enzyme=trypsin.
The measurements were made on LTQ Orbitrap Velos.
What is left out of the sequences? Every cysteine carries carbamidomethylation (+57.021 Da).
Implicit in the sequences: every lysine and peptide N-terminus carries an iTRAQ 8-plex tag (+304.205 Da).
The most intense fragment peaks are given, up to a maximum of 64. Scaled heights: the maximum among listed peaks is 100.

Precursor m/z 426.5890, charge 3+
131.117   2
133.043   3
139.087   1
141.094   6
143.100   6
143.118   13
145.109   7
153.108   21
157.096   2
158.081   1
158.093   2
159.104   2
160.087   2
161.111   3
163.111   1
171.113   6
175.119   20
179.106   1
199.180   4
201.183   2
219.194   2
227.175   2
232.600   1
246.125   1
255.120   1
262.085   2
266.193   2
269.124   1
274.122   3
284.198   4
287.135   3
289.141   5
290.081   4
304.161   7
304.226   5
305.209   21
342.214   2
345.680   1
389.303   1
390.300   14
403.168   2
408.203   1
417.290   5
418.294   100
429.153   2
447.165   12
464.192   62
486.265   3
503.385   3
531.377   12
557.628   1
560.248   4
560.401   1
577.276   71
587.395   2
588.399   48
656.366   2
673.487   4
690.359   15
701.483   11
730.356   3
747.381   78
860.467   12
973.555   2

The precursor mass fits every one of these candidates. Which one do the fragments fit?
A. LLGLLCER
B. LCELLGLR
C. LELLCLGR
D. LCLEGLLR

Best fit: A
Series b and y, matched ions: 14 for A, 3 for B, 3 for C and 3 for D.

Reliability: near certain
Peak labels:
imm C(cam) 133.043
internal LG-CO 143.118
y1-NH3 158.093
internal LG 171.113
y1 175.119
internal LL-CO 199.180
internal LL 227.175
y3++ 232.600
internal LC-CO 246.125
internal CE-CO 262.085
internal LC 274.122
internal LGL 284.198
y2-NH3 287.135
y4++ 289.141
internal CE 290.081
y2 304.161
y5++ 345.680
a1 390.300
b1 418.294
y3-NH3 447.165
y3 464.192
a2 503.385
b2 531.377
y4-NH3 560.248
a3 560.401
y4 577.276
b3 588.399
a4 673.487
y5 690.359
b4 701.483
y6-NH3 730.356
y6 747.381
y7 860.467